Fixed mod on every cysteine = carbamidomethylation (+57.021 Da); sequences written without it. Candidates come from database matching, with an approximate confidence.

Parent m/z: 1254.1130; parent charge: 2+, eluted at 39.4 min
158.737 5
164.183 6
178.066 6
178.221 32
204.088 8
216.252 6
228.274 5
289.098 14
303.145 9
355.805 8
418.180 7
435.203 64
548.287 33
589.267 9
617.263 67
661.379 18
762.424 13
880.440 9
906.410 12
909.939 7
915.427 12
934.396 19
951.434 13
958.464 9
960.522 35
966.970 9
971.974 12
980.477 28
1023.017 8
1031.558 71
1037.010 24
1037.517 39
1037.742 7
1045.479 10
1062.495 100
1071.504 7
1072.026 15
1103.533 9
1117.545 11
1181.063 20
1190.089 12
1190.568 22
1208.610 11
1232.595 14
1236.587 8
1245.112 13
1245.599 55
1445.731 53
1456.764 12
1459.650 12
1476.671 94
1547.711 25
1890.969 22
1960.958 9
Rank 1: YRCHPGYKPTTDAPTTLICQK, 99%
Monoisotopic mass: 2506.2097 Da
Precursor mass error: +0.7 ppm
Share of listed intensity explained: 76%
Bond coverage: 10 of 20
Measured neutral mass: 2506.211 Da
Explained peaks: 435.203 (y3), 548.287 (y4), 661.379 (y5), 762.424 (y6), 960.522 (y8), 1031.558 (y9), 1445.731 (y13), 1890.969 (y17), 617.263 (b4), 934.396 (b7), 1062.495 (b8), 1476.671 (b12), 1547.711 (b13), 980.477 (b17^2), 1037.010 (b18^2), 1181.063 (b20^2), 418.180 (y3-NH3), 303.145 (b2-NH3), 1045.479 (b8-NH3), 1459.650 (b12-NH3), 915.427 (b16-NH3^2), 589.267 (a4), 906.410 (a7), 1245.112 (precursor-H2O^2), 1245.599 (precursor-NH3^2), 289.098 (int CQ), 1037.517 (b18^2+i)

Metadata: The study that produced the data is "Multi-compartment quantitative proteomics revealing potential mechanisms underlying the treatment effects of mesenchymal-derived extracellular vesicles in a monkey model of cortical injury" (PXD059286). Material from Macaca mulatta was analysed. Conditions of this sample: material: depleted plasma; health: cortical injury of primary motor cortex; time: 14 days after injury (before second infusion). The enzyme used for digestion was trypsin. These are HCD spectra acquired on Orbitrap Fusion Lumos.